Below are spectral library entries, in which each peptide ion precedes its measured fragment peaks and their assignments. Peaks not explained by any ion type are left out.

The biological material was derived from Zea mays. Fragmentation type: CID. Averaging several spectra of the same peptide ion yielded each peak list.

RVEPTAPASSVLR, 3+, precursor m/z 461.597
Mz 256.127; height 8; annotation int PAS
Mz 283.155; height 8; annotation b5-H2O 2+
Mz 365.205; height 12; annotation y7 2+
Mz 385.212; height 30; annotation b3
Mz 387.262; height 13; annotation y3
Mz 442.216; height 11; annotation int PASSV
Mz 465.236; height 10; annotation b4-NH3
Mz 474.297; height 13; annotation y4
Mz 539.285; height 15; annotation b11-H2O 2+
Mz 543.321; height 11; annotation y5-H2O
Mz 555.312; height 13; annotation a5
Mz 561.324; height 78; annotation y5
Mz 565.297; height 44; annotation b5-H2O
Mz 583.309; height 39; annotation b5
Mz 614.351; height 11; annotation y6-H2O
Mz 626.351; height 67; annotation a6
Mz 632.363; height 80; annotation y6
Mz 636.341; height 8; annotation b6-H2O
Mz 654.345; height 66; annotation b6
Mz 729.414; height 100; annotation y7
Mz 800.450; height 17; annotation y8
Certainty: 0.99

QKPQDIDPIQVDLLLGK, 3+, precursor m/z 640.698
Mz 317.211; height 10; annotation y3
Mz 404.198; height 10; annotation b7-H2O 2+
Mz 461.726; height 16; annotation b8 2+
Mz 539.820; height 9; annotation y10-NH3 2+
Mz 543.379; height 12; annotation y5
Mz 548.335; height 26; annotation y10 2+
Mz 580.268; height 13; annotation b5-NH3
Mz 582.296; height 9; annotation b10 2+
Mz 597.286; height 13; annotation b5
Mz 658.399; height 34; annotation y6
Mz 693.350; height 14; annotation b6-NH3
Mz 710.369; height 9; annotation b6
Mz 757.472; height 62; annotation y7
Mz 807.389; height 18; annotation b7-H2O
Mz 808.378; height 27; annotation b7-NH3
Mz 825.399; height 54; annotation b7
Mz 832.456; height 6; annotation y15 2+
Mz 832.953; height 9; annotation y15 2+ 13C
Mz 867.521; height 7; annotation y8-H2O
Mz 868.510; height 23; annotation y8-NH3
Mz 885.528; height 100; annotation y8
Mz 905.430; height 13; annotation b8-NH3
Mz 922.451; height 13; annotation b8
Mz 998.611; height 9; annotation y9
Mz 1018.506; height 9; annotation b9-NH3
Mz 1035.533; height 17; annotation b9
Mz 1095.667; height 12; annotation y10
Mz 1210.693; height 9; annotation y11
Certainty: 0.99

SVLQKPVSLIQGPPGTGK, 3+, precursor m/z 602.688
Mz 362.188; height 14; annotation y8-H2O 2+
Mz 428.241; height 6; annotation b4
Mz 459.249; height 14; annotation y5
Mz 467.781; height 8; annotation b9-H2O 2+
Mz 556.299; height 45; annotation y6
Mz 613.321; height 100; annotation y7
Mz 625.864; height 7; annotation b12 2+
Mz 689.897; height 6; annotation y14 2+
Mz 690.395; height 6; annotation y14 2+ 13C
Mz 723.368; height 11; annotation y8-H2O
Mz 724.352; height 40; annotation y8-NH3
Mz 741.378; height 78; annotation y8
Mz 745.416; height 7; annotation y15-NH3 2+
Mz 752.456; height 6; annotation b7
Mz 753.924; height 7; annotation y15 2+
Mz 810.466; height 23; annotation y16 2+
Mz 821.477; height 13; annotation b8-H2O
Mz 839.486; height 27; annotation b8
Mz 854.460; height 18; annotation y9
Mz 924.581; height 5; annotation a9
Mz 934.561; height 9; annotation b9-H2O
Mz 952.568; height 53; annotation b9
Mz 1065.654; height 13; annotation b10
Certainty: 0.99